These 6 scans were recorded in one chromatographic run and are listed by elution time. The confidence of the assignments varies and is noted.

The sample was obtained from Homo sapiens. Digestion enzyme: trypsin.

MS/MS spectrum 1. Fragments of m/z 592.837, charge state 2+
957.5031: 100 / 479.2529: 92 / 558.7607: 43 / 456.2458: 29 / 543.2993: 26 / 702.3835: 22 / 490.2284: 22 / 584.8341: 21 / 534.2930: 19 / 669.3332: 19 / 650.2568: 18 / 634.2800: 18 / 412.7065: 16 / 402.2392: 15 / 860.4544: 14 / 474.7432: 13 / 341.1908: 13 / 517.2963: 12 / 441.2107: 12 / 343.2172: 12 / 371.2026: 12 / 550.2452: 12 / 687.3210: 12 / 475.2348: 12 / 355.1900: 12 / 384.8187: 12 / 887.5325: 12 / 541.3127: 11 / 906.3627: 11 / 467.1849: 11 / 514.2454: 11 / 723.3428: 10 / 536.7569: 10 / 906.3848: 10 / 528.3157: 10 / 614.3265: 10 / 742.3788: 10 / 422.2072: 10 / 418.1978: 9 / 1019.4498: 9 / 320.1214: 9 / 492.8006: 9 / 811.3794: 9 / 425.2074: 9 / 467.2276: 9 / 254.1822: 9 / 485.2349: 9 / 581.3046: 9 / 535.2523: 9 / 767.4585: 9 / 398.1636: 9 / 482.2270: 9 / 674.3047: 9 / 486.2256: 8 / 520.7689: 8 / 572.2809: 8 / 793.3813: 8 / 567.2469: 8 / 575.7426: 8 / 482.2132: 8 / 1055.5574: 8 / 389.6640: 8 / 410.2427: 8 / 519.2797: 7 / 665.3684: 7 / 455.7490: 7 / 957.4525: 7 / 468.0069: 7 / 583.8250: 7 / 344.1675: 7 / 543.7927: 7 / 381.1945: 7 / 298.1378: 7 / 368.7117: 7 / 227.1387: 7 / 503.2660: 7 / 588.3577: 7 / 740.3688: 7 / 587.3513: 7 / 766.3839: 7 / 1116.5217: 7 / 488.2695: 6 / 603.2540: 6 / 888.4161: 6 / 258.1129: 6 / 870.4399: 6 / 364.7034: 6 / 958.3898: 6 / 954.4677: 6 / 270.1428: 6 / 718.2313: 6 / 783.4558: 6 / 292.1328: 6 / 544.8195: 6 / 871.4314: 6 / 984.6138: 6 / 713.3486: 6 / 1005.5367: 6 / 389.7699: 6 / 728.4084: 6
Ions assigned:
m/z 402.2392: y4
m/z 587.3513: y5
m/z 492.8006: y9++
m/z 528.3157: y10++
m/z 485.2349: b5
m/z 467.2276: b5-H2O
m/z 581.3046: b6-NH3
m/z 583.8250: parent-H2O++
Peptide call: EAVGQLK[+57.0215]PTGK
Reliability: toss-up

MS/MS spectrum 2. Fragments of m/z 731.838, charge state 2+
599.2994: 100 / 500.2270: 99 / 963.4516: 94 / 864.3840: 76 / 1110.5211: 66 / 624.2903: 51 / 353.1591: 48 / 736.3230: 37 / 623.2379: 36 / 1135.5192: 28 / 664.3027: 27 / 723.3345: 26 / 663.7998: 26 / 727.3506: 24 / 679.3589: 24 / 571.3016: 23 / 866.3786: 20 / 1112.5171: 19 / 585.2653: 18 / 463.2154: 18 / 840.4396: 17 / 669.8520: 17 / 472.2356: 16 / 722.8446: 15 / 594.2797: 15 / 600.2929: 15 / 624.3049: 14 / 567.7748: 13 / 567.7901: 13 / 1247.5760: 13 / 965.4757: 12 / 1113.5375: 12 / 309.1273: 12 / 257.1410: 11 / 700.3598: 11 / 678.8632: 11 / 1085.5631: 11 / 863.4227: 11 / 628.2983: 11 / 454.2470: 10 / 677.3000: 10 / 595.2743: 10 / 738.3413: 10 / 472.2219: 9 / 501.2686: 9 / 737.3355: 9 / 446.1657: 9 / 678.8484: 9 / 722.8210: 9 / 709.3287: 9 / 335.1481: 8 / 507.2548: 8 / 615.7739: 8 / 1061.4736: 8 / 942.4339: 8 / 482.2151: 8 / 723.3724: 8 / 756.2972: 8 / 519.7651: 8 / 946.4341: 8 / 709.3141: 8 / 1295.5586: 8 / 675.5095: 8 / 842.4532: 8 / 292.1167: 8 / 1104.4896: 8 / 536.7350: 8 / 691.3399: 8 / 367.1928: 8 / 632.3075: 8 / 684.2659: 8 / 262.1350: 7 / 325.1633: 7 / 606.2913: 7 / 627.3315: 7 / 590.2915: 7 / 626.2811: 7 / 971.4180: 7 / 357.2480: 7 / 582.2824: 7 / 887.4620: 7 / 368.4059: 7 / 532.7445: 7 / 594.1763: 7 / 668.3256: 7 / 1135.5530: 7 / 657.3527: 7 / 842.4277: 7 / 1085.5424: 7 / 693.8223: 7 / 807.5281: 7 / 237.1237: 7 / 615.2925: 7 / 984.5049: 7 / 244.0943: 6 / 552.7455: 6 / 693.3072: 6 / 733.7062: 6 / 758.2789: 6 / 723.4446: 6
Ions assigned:
m/z 463.2154: y3
m/z 623.2379: y4
m/z 736.3230: y5
m/z 864.3840: y6
m/z 963.4516: y7
m/z 1110.5211: y8
m/z 1247.5760: y9
m/z 624.2903: y9++
m/z 353.1591: b3
m/z 500.2270: b4
m/z 599.2994: b5
m/z 727.3506: b6
m/z 840.4396: b7
m/z 946.4341: y7-NH3
m/z 615.7739: y9-NH3++
m/z 335.1481: b3-H2O
m/z 482.2151: b4-H2O
m/z 709.3287: b6-H2O
m/z 325.1633: a3
m/z 571.3016: a5
m/z 722.8210: parent-H2O++
m/z 723.3345: parent-NH3++
Peptide call: [+57.0215]-GTHFVQLC[+57.0215]C[+57.0215]QR
Reliability: likely

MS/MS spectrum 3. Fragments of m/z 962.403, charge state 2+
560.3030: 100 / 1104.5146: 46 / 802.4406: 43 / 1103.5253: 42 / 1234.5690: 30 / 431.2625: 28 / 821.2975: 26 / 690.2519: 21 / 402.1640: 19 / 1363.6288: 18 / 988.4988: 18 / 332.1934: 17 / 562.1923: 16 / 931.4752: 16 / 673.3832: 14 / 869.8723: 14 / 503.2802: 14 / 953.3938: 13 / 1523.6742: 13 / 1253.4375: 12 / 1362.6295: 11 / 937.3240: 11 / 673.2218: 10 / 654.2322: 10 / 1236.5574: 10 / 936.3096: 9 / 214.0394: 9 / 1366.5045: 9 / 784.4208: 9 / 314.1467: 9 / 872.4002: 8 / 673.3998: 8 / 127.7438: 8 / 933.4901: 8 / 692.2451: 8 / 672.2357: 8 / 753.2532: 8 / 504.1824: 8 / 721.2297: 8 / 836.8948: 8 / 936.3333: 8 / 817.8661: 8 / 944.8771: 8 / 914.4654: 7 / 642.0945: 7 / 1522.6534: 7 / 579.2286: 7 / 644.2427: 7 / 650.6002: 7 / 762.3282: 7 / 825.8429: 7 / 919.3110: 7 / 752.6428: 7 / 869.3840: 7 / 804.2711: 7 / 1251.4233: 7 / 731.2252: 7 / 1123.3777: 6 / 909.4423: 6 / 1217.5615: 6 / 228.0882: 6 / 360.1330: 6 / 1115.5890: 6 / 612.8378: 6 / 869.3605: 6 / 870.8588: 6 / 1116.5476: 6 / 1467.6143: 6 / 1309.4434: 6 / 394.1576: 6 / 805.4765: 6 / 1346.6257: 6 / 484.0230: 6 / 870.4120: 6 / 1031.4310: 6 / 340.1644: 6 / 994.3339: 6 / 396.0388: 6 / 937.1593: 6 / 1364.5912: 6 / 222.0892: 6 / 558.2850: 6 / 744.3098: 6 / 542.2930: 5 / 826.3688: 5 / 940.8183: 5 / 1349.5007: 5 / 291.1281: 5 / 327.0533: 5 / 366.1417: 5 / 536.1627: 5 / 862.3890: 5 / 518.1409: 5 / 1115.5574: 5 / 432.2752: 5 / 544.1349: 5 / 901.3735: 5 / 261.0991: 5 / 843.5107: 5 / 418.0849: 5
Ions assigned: nothing assigned
Peptide call: unknown

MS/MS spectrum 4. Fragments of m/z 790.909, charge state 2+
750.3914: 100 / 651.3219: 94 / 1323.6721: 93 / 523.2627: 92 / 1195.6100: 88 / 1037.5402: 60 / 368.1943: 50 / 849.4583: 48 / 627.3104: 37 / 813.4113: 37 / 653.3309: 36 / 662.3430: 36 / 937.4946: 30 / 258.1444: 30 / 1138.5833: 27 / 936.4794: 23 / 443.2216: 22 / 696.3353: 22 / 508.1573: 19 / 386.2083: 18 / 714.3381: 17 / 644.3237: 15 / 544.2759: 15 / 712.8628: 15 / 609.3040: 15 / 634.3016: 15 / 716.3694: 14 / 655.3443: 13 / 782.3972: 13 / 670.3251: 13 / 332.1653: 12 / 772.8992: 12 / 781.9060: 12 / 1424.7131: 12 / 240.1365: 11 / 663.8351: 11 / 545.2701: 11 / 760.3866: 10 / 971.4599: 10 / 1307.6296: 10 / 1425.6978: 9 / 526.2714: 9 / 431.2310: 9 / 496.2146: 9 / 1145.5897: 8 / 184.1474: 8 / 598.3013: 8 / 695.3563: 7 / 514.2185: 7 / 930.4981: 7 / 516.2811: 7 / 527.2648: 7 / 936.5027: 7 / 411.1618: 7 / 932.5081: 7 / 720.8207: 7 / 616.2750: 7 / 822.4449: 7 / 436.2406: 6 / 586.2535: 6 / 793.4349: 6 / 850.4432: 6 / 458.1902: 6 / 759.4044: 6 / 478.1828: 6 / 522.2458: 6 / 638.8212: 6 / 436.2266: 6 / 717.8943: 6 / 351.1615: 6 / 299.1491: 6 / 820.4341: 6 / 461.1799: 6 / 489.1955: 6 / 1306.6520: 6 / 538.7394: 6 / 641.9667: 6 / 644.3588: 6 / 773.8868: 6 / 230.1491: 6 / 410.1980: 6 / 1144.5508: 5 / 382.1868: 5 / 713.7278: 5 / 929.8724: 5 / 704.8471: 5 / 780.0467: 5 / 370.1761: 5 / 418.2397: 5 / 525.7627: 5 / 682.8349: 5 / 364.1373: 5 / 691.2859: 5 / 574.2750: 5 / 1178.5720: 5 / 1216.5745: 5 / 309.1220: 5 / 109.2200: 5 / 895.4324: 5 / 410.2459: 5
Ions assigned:
m/z 436.2266: y3
m/z 523.2627: y4
m/z 651.3219: y5
m/z 750.3914: y6
m/z 849.4583: y7
m/z 936.4794: y8
m/z 1037.5402: y9
m/z 1138.5833: y10
m/z 1195.6100: y11
m/z 598.3013: y11++
m/z 1323.6721: y12
m/z 662.3430: y12++
m/z 1424.7131: y13
m/z 712.8628: y13++
m/z 258.1444: b2
m/z 386.2083: b3
m/z 443.2216: b4
m/z 544.2759: b5
m/z 930.4981: b9
m/z 1145.5897: b11
m/z 634.3016: y5-NH3
m/z 1178.5720: y11-NH3
m/z 1306.6520: y12-NH3
m/z 653.3309: y12-H2O++
m/z 240.1365: b2-H2O
m/z 368.1943: b3-H2O
m/z 526.2714: b5-H2O
m/z 627.3104: b6-H2O
m/z 714.3381: b7-H2O
m/z 813.4113: b8-H2O
m/z 230.1491: a2
m/z 516.2811: a5
m/z 781.9060: parent-H2O++
m/z 782.3972: parent-NH3++
Peptide call: [+57.0215]-VTQGTTSVVQSFNR
Reliability: very likely
Residues whose order the peaks leave open: F12-R14

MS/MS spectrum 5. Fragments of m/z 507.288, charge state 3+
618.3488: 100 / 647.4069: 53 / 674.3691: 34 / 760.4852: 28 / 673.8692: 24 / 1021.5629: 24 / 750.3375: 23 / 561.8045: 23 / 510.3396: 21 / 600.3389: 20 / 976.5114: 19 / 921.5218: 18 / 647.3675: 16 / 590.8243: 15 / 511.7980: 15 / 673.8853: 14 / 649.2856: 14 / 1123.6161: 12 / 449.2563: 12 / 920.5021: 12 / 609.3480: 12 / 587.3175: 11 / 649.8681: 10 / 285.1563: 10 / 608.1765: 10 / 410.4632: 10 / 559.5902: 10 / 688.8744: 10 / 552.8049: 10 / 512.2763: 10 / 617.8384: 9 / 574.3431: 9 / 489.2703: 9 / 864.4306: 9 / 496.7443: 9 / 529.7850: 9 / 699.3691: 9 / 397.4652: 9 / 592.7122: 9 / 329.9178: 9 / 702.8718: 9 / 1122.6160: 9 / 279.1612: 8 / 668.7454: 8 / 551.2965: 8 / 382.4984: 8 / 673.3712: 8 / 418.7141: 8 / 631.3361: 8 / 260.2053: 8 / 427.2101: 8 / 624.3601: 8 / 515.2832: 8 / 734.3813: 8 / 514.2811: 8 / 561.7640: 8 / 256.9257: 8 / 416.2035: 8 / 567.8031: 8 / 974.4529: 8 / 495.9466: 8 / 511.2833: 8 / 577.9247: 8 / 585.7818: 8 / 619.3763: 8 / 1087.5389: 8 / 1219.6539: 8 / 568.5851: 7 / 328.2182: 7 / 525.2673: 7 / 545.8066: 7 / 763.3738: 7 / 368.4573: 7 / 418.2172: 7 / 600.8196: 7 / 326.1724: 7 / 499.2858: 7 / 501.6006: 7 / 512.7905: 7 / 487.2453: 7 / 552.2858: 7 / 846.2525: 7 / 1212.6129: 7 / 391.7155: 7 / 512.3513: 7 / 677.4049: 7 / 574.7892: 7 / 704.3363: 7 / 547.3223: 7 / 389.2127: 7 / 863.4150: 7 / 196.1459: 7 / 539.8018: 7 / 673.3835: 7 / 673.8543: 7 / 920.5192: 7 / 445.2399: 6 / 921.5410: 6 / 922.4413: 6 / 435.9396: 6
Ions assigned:
m/z 510.3396: y4
m/z 647.4069: y5
m/z 760.4852: y6
m/z 920.5192: y7
m/z 1021.5629: y8
m/z 511.2833: y8++
m/z 1122.6160: y9
m/z 561.8045: y9++
m/z 618.3488: y10++
m/z 285.1563: b2
m/z 499.2858: b4
m/z 600.3389: b5
m/z 552.8049: y9-H2O++
m/z 609.3480: y10-H2O++
m/z 673.3712: y11-H2O++
m/z 673.8692: y11-NH3++
m/z 496.7443: b8-H2O++
m/z 501.6006: parent-NH3+++
m/z 674.3691: y11-NH3++ isotope
Peptide call: [+57.0215]-VQLTTC[+57.0215]IHHIIK
Reliability: likely

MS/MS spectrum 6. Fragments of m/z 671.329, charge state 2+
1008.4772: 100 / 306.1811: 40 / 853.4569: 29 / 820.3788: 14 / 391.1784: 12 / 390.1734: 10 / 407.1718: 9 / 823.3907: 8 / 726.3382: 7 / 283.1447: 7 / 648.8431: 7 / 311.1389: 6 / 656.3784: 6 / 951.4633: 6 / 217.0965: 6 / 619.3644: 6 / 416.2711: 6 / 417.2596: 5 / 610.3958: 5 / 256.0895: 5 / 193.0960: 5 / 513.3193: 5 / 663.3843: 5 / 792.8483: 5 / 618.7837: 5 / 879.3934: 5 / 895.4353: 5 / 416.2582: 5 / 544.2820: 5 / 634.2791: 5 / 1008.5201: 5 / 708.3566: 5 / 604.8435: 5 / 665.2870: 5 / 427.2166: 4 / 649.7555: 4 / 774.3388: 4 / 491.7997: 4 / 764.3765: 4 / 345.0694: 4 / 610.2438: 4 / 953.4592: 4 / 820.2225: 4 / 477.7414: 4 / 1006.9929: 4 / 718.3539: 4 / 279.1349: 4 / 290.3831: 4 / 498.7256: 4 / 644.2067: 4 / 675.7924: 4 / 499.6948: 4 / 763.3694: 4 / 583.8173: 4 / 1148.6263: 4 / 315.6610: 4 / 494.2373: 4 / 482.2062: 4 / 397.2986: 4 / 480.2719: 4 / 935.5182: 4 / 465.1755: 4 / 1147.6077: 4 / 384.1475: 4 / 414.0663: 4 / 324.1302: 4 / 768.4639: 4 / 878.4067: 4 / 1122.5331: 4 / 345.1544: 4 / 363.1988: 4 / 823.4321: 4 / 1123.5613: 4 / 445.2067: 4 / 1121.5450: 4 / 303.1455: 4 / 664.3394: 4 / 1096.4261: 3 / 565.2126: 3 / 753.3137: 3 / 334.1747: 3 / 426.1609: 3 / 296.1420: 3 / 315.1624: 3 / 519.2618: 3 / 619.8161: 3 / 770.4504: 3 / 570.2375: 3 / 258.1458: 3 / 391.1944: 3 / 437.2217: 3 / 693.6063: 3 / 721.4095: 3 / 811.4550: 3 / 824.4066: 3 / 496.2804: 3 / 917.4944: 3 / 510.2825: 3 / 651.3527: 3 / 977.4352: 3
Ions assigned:
m/z 416.2582: y3
m/z 708.3566: y5
m/z 823.3907: y6
m/z 951.4633: y7
m/z 1008.4772: y8
m/z 1121.5450: y9
m/z 334.1747: b2
m/z 391.1944: b3
m/z 519.2618: b4
m/z 634.2791: b5
m/z 193.0960: a1
m/z 306.1811: a2
m/z 363.1988: a3
Peptide call: [+57.0215]-YLGQDYEQLR
Reliability: very likely
Protein: Calpain-1 catalytic subunit (CAPN1, P07384)
Residues whose order the peaks leave open: Y6-E7, Q8-R10